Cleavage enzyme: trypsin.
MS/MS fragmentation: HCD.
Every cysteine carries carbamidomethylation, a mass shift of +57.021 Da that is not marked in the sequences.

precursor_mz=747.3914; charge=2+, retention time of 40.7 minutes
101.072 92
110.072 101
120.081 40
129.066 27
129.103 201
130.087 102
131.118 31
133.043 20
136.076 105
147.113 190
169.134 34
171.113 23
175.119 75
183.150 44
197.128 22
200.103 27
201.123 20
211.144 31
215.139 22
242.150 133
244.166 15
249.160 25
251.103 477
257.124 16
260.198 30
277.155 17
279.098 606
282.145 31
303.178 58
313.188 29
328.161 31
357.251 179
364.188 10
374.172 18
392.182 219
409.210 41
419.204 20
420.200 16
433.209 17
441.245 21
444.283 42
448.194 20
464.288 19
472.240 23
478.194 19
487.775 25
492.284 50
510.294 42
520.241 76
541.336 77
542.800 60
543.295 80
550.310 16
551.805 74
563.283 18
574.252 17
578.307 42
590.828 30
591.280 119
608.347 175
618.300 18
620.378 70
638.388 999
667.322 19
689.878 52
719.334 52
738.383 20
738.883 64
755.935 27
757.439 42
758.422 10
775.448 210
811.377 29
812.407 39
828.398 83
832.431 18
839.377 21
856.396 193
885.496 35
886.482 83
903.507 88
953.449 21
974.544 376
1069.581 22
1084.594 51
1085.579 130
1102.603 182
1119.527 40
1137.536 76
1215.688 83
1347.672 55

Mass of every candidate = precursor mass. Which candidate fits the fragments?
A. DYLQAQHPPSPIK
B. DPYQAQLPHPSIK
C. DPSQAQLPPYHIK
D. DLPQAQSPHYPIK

A

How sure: 99%
Ion assignments:
638.388  y6
279.098  b2
251.103  a2
974.544  y9
392.182  b3
775.448  y7
129.103  y1-H2O
856.396  b7
147.113  y1
1102.603  y10
357.251  y3
608.347  y11(2+)
242.150  int. LQ
1085.579  y10-NH3
591.280  b5
136.076  Imm-Y
130.087  y1-NH3
110.072  Imm-H
101.072  Imm-Q
903.507  y8
886.482  y8-NH3
1215.688  y11
828.398  a7
543.295  y10-NH3(2+)
541.336  y5
1137.536  b10
520.241  b4
551.805  y10(2+)
620.378  y6-H2O
738.883  p-NH3(2+)
542.800  y10-H2O(2+)
1347.672  b12
719.334  b6
689.878  y12(2+)
1084.594  y10-H2O
492.284  int. PPSPI
183.150  int. PI-CO
757.439  y7-H2O
444.283  y4
1119.527  b10-H2O
885.496  y8-H2O
282.145  int. PPS
328.161  int. QAQ
211.144  int. PI
260.198  y2
313.188  int. LQA
200.103  int. QA
249.160  int. YL-CO
487.775  y9(2+)
839.377  b7-NH3
441.245  int. LQAQ
953.449  b8
738.383  p-H2O(2+)
419.204  int. HPPS
563.283  a5
374.172  b3-H2O
574.252  b5-NH3
277.155  int. YL
364.188  a3
758.422  y7-NH3